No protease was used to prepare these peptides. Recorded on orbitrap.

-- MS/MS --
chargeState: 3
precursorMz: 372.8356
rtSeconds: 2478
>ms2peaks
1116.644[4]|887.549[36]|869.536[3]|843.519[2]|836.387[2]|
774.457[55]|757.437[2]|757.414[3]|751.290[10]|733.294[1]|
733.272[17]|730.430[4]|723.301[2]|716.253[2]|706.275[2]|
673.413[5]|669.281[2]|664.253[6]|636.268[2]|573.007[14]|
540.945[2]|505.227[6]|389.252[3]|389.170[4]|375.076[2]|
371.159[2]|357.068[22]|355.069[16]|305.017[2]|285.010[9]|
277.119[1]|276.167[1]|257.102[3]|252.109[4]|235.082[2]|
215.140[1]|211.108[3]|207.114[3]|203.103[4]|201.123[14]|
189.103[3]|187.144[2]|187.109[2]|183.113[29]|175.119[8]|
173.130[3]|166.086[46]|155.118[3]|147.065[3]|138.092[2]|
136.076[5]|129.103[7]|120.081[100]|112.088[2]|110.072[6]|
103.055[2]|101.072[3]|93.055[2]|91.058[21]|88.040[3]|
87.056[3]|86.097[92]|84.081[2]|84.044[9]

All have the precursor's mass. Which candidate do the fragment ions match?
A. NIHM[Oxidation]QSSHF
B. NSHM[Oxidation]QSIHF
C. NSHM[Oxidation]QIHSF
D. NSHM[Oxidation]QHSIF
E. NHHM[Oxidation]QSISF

NHHM[Oxidation]QSISF, candidate E.

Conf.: high
Fragment matches: 84.044 (imm Q-NH3) | 86.097 (imm L/I) | 87.056 (a1) | 101.072 (imm Q) | 110.072 (imm H) | 120.081 (imm F) | 166.086 (y1) | 173.130 (int SI-CO) | 183.113 (int SI-H2O) | 201.123 (int SI) | 235.082 (b2-NH3) | 252.109 (b2) | 371.159 (b3-H2O) | 389.170 (b3) | 636.268 (a5) | 664.253 (b5) | 723.301 (a6) | 733.294 (b6-H2O) | 751.290 (b6)